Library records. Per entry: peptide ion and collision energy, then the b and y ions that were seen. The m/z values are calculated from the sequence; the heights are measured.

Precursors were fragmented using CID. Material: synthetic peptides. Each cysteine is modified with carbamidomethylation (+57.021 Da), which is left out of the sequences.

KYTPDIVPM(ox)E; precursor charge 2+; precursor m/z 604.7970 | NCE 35
(295.096) 300 "y2+",
(392.149) 8599 "y3+",
(393.213) 1700 "b3+",
(457.753) 100 "b8++",
(490.266) 200 "b4+",
(491.217) 2800 "y4+",
(531.270) 500 "b9++",
(718.377) 2800 "b6+",
(719.328) 900 "y6+",
(816.381) 900 "y7+",
(817.445) 10000 "b7+",
(914.498) 100 "b8+",
(1061.534) 300 "b9+"

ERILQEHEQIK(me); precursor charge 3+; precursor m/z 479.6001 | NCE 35
(143.579) 385 "b2++",
(161.128) 1346 "y1+",
(201.639) 192 "y3++",
(256.663) 192 "b4++",
(274.213) 961 "y2+",
(286.151) 769 "b2+",
(320.692) 385 "b5++",
(334.690) 8845 "y5++",
(385.214) 961 "b6++",
(399.235) 1731 "b3+",
(402.271) 2885 "y3+",
(453.743) 7690 "b7++",
(463.241) 1154 "y7++",
(512.319) 3077 "b4+",
(518.265) 2500 "b8++",
(519.783) 1731 "y8++",
(531.314) 10000 "y4+",
(576.325) 2308 "y9++",
(582.294) 8460 "b9++",
(638.836) 3845 "b10++",
(640.378) 3845 "b5+",
(654.375) 769 "y10++",
(668.373) 5577 "y5+",
(769.420) 5000 "b6+",
(797.415) 2308 "y6+",
(906.479) 385 "b7+",
(925.474) 192 "y7+"

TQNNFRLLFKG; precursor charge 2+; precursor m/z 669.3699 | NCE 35
(204.134) 800 "y2+",
(230.114) 700 "b2+",
(344.156) 300 "b3+",
(351.203) 1801 "y3+",
(381.188) 200 "b6++",
(437.730) 300 "b7++",
(440.774) 200 "y7++",
(458.199) 400 "b4+",
(464.287) 500 "y4+",
(494.272) 500 "b8++",
(497.795) 500 "y8++",
(554.817) 1600 "y9++",
(567.806) 300 "b9++",
(577.371) 700 "y5+",
(605.268) 800 "b5+",
(618.846) 1100 "y10++",
(631.854) 1700 "b10++",
(733.472) 1000 "y6+",
(761.369) 1600 "b6+",
(874.453) 1700 "b7+",
(880.540) 1000 "y7+",
(987.537) 9600 "b8+",
(994.583) 1801 "y8+",
(1108.626) 2700 "y9+",
(1134.605) 10000 "b9+"

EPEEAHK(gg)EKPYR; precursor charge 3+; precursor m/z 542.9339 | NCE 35
(175.119) 200 "y1+",
(218.121) 100 "y3++",
(282.169) 1200 "y4++",
(338.182) 2700 "y2+",
(346.690) 600 "y5++",
(435.235) 4500 "y3+",
(467.759) 10000 "y6++",
(485.188) 200 "b4+",
(532.736) 200 "b8++",
(536.288) 1801 "y7++",
(563.330) 800 "y4+",
(571.807) 8198 "y8++",
(596.783) 200 "b9++",
(636.328) 4299 "y9++",
(645.310) 200 "b10++",
(692.373) 400 "y5+",
(693.284) 100 "b6+",
(700.849) 3799 "y10++",
(726.841) 300 "b11++"